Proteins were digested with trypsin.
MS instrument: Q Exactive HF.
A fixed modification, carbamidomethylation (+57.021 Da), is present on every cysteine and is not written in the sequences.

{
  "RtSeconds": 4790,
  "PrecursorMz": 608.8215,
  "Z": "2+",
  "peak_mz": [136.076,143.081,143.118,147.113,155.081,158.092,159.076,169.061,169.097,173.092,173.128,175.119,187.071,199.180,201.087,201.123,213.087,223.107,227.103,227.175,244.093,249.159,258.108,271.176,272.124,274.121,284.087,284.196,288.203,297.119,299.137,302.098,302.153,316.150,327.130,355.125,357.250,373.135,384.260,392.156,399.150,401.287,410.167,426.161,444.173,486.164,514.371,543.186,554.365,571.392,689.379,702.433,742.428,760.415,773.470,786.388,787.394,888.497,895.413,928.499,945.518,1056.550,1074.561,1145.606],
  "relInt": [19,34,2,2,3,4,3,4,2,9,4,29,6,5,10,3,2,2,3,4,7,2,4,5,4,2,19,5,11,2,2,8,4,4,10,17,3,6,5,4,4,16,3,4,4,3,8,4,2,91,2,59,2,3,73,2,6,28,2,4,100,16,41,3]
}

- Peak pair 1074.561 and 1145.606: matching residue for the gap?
  The two peaks differ by 71.045; this matches alanine (A), residue mass 71.037.

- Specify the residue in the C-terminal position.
  That is arginine (R).

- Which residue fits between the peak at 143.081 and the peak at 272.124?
  Observed difference: 129.043. Matching residue: glutamate (E). Residue mass: 129.043.

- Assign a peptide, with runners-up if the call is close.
  AAEGDAMGLLLR
Estimated probability: 0.99

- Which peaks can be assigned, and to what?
  - y1, 175.119
- y2, 288.203
- y3, 401.287
- y4, 514.371
- y5, 571.392
- y6, 702.433
- y7, 773.470
- y8, 888.497
- y9, 945.518
- y10, 1074.561
- y11, 1145.606
- b2, 143.081
- b3, 272.124
- b5, 444.173
- y1-NH3, 158.092
- y2-NH3, 271.176
- y3-NH3, 384.260
- y5-NH3, 554.365
- y9-NH3, 928.499
- y10-H2O, 1056.550
- b5-H2O, 426.161
- internal EG-CO, 159.076
- internal EG-H2O, 169.061
- internal AE-CO, 173.092
- internal EG, 187.071
- internal LL-CO, 199.180
- internal AE, 201.087
- internal LL, 227.175
- internal GDA, 244.093
- internal AEG, 258.108
- internal EGD-H2O, 284.087
- internal GLL, 284.196
- internal EGD, 302.098
- internal MGL, 302.153
- internal AEGD, 373.135

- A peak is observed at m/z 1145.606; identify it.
  Peak at m/z 1145.606, assigned y11: the last 11 residues (AEGDAMGLLLR), charge 1+.